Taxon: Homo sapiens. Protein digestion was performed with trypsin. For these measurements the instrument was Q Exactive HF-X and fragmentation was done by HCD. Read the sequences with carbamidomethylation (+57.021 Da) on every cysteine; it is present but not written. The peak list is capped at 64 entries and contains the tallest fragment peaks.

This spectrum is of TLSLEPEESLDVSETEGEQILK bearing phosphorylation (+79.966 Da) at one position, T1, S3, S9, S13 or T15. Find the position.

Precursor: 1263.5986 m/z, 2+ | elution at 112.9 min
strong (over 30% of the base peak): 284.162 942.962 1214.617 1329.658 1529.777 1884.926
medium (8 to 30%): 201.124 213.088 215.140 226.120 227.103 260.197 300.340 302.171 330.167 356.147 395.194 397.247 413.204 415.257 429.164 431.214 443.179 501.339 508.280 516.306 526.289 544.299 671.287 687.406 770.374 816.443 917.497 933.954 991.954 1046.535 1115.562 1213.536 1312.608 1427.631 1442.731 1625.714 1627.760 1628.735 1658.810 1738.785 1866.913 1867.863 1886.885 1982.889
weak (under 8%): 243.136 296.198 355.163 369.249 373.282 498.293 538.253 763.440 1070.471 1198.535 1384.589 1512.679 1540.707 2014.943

S13 fits y8 at 917.497 and y9 at 1046.535; the alternative, T15, fails to. Fits S13, not S9: y10 at 1213.536, y11 at 1312.608 and y12 at 1427.631. With the modification on S13 there is a fit to b3 at 302.171, y10 at 1213.536 and y17 at 1982.889; with it on S3 there is not. The site is S13, and the peptide is written TLSLEPEESLDVS(+79.97)ETEGEQILK.

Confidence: confident
Assignments:
- y2, 260.197
- y3, 373.282
- y4, 501.339
- y6, 687.406
- y7, 816.443
- y8, 917.497
- y9, 1046.535
- y10, 1213.536
- y11, 1312.608
- y12, 1427.631
- y13, 1540.707
- y14, 1627.760
- y17, 1982.889
- y17^2, 991.954
- b2, 215.140
- b3, 302.171
- b4, 415.257
- b5, 544.299
- y10-98, 1115.562
- y12-98, 1329.658
- y13-98, 1442.731
- y14-98, 1529.777
- y15-98, 1658.810
- y15-18, 1738.785
- y17-98, 1884.926
- y17-98^2, 942.962
- b3-18, 284.162
- b4-18, 397.247
- b5-18, 526.289
- a5, 516.306
- p-98^2, 1214.617
- int LS, 201.124
- int EP, 227.103
- int LE, 243.136
- int SLE, 330.167
- int EPE, 356.147
- int PEES, 443.179
- int PEESLD, 671.287